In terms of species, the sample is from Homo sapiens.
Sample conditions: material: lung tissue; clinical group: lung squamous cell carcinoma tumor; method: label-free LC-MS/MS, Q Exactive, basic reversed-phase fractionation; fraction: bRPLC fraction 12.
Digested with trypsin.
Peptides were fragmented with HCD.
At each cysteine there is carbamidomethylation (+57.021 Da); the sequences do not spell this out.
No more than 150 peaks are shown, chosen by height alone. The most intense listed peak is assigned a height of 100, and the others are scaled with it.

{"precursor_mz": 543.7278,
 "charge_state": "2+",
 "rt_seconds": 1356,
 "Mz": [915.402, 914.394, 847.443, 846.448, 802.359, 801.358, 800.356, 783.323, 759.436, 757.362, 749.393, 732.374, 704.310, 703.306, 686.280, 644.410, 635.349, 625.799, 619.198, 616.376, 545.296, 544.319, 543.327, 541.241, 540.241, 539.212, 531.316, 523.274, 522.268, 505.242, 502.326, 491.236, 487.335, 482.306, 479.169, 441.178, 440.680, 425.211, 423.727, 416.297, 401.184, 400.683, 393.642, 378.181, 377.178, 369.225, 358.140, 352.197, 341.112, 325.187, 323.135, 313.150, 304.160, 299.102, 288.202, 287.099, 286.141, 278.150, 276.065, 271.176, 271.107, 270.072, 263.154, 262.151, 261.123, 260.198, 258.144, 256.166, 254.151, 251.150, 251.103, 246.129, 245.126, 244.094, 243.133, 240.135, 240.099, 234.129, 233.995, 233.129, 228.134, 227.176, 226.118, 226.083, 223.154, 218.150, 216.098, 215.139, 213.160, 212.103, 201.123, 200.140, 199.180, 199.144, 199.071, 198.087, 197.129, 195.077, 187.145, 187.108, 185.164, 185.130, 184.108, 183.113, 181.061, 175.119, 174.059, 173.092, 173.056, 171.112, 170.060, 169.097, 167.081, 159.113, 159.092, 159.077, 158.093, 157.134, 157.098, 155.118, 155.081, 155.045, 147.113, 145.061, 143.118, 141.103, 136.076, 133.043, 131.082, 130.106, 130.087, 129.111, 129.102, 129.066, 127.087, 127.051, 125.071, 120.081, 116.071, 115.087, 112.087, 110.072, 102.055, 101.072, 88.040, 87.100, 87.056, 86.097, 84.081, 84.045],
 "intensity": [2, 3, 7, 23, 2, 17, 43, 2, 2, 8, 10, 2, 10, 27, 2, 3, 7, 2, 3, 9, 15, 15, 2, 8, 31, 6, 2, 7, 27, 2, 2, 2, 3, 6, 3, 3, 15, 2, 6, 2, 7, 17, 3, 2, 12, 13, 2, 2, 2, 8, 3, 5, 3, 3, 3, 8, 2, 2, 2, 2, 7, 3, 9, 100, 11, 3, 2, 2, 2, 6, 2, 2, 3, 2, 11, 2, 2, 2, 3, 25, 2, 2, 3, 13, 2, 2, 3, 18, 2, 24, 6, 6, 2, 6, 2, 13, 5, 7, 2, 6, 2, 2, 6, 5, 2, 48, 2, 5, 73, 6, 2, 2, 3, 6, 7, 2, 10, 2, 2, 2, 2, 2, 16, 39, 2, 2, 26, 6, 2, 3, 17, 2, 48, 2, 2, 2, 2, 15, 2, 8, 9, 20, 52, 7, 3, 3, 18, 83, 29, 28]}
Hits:
1) [Carbamyl]-ENPYYDSR, 99%
Modifications: carbamylation on the N-terminus; Mass error: -0.3 ppm; Matched intensity: 44%; Backbone bonds with an ion: 7 of 7; Species: Homo sapiens; Stretches of unproven order: none
Labelled peaks: y1 at 175.119, y2 at 262.151, y3 at 377.178, y4 at 540.241, y5 at 703.306, y6 at 800.356, y6++ at 400.683, y7 at 914.394, b1 at 173.056, b2 at 287.099, y1-NH3 at 158.093, y2-NH3 at 245.126, y5-NH3 at 686.280, b2-NH3 at 270.072, a1 at 145.061, internal PYYD at 539.212, immonium E-H2O at 84.045, immonium N at 87.056, immonium D at 88.040, immonium E at 102.055, immonium R-NH3 at 112.087, immonium Y at 136.076, b1 iso1 at 174.059, y2 iso1 at 263.154, y3 iso1 at 378.181, y6++ iso1 at 401.184, y4 iso1 at 541.241, y5 iso1 at 704.310, y6 iso1 at 801.358, y6 iso2 at 802.359, y7 iso1 at 915.402